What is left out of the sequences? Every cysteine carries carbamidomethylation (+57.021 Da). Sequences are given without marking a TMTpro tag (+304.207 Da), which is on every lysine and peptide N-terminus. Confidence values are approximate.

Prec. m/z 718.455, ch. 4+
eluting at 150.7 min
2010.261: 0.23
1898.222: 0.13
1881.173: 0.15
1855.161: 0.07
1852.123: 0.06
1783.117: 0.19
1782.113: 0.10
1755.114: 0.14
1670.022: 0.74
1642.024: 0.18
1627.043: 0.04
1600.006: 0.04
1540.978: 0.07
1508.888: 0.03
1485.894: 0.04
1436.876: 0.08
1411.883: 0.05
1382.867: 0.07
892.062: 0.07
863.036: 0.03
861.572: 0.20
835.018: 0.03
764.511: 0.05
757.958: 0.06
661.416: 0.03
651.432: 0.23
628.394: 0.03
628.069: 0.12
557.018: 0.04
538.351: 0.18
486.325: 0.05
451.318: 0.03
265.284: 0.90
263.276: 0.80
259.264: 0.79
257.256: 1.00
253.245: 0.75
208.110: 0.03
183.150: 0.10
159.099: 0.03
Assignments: 451.318 y(1)+, 538.351 y(2)+, 628.069 b(8)+++, 651.432 y(3)+, 764.511 y(4)+, 861.572 y(5)+, 892.062 b(7)++, 1540.978 b(5)+, 1642.024 a(6)+, 1670.022 b(6)+, 1755.114 a(7)+, 1783.117 b(7)+, 2010.261 b(9)+
Ranking:
#1 KKELEEIVQPIISK, secure, 99%
Modifications: only the fixed ones
Formula: C107[13C]28H232N22[15N]8O35
Calculated mass: 2869.7999 Da
Backbone bonds with an ion: 9 of 13
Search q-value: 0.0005
Neutral mass: 2869.791 Da
Residues whose order the peaks leave open: K1-E5

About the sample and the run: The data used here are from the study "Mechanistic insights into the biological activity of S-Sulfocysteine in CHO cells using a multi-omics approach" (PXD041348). Species of origin: Cricetulus griseus. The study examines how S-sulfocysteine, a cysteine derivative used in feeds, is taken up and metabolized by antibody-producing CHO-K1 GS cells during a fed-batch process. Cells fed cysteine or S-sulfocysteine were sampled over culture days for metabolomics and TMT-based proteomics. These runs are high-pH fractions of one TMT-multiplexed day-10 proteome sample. Conditions of this sample: run type: fraction series; strain: CHO-K1 GS; material: cells; extract: tryptic peptides, high pH reversed-phase fraction; fraction: fraction 4. The proteins underwent trypsin digestion. The mass spectrometer used for acquisition was timsTOF Pro.